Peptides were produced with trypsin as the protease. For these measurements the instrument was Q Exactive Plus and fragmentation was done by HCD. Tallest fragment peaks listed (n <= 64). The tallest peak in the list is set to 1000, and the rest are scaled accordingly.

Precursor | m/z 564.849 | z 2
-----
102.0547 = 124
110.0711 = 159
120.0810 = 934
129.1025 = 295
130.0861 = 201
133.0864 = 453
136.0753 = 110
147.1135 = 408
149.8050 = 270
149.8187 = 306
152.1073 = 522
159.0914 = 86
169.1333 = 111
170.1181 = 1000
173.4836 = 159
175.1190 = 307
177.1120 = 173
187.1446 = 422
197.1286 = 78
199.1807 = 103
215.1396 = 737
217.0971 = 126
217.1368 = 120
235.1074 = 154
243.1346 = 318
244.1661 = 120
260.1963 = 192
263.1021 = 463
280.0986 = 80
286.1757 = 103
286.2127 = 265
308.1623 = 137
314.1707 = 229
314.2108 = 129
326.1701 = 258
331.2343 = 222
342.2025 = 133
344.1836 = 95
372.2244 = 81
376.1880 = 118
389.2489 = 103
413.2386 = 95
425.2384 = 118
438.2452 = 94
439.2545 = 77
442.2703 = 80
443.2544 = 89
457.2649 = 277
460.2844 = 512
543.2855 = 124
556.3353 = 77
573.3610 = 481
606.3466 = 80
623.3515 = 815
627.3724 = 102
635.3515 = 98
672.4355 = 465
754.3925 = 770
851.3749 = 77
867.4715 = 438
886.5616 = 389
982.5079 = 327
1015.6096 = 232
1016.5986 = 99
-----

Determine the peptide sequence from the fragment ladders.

For precursor m/z 564.849 and charge 2+: neutral mass 1127.683 Da.

y series (read from the C-terminus; start 19.018, water plus a proton):
y1 147.1135: +128.0957 = K
y2 260.1963: +113.0828 = L/I
y3 331.2343: +71.0380 = A
y4 460.2844: +129.0501 = E
y5 573.3610: +113.0766 = L/I
y6 672.4355: +99.0745 = V
y ion 886.5616: +214.1261 = a gap consistent with L/I + T
y ion 1015.6096: +129.0480 = E
Beyond the last y ion, up to the whole peptide (MH+): 113.08 = L/I

b-ion ladder, read starting at the N-terminus, from a single proton (1.007):
b2 243.1346: +242.1273 = a gap consistent with E + L/I, or K + N
b ion 457.2649: +214.1303 = a gap consistent with L/I + T
b ion 556.3353: +99.0704 = V

Combined: LE[214.1303 Da]VLEALK. These steps give only the mass of each gap. L stands for leucine or isoleucine, which have the same mass.

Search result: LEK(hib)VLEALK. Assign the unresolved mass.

K(hib) accounts for the 214.1303 gap (calc. 214.132).
The whole peptide comes to 1127.680 Da, against 1127.683 measured.

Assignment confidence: 90%
Ions assigned: 102.0547 = imm E; 129.1025 = y1-H2O; 130.0861 = y1-NH3; 147.1135 = y1; 215.1396 = a2; 243.1346 = b2; 260.1963 = y2; 314.1707 = int LEA; 314.2108 = y3-NH3; 331.2343 = y3; 342.2025 = int VLE; 413.2386 = int VLEA; 439.2545 = b3-H2O; 442.2703 = y4-H2O; 443.2544 = y4-NH3; 457.2649 = b3; 460.2844 = y4; 556.3353 = b4; 573.3610 = y5; 672.4355 = y6; 886.5616 = y7; 1015.6096 = y8